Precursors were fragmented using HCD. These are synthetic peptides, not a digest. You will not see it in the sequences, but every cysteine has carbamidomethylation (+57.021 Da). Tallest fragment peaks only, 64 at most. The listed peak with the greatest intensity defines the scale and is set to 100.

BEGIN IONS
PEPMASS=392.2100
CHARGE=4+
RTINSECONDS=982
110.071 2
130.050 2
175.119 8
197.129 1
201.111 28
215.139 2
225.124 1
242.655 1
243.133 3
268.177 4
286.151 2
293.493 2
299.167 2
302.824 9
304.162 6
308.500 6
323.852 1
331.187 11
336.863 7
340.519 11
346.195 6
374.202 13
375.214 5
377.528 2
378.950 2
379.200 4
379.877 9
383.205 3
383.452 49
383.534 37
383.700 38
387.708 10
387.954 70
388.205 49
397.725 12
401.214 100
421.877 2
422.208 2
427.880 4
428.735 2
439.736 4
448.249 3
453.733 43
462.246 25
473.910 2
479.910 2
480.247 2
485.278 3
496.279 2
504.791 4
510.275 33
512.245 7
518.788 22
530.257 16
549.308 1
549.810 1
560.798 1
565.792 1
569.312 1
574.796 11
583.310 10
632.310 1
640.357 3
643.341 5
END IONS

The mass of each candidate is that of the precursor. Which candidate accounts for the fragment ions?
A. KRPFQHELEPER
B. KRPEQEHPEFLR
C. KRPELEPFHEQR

A; KRPFQHELEPER.

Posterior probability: 0.99
Identified fragments: 175.119 (y1 +R); 304.162 (y2 +E); 401.214 (y3 +P); 201.111 (y3^2); 530.257 (y4 +E); 643.341 (y5 +L); 427.880 (y10^3); 479.910 (y11^3 +R); 397.725 (b6^2); 462.246 (b7^2 +E); 308.500 (b7^3); 518.788 (b8^2 +L); 346.195 (b8^3); 583.310 (b9^2 +E); 286.151 (y2-H2O); 383.205 (y3-H2O); 512.245 (y4-H2O); 632.310 (y10-H2O^2); 268.177 (b2-NH3); 640.357 (b5-NH3); 453.733 (b7-NH3^2); 510.275 (b8-NH3^2); 574.796 (b9-NH3^2); 387.708 (precursor-H2O^4); 387.954 (precursor-NH3^4); 215.139 (internal EL-CO); 225.124 (internal EL-H2O); 243.133 (internal EL); 110.071 (imm(H)); 388.205 (precursor-NH3^4 iso1); 480.247 (y11^3 iso1)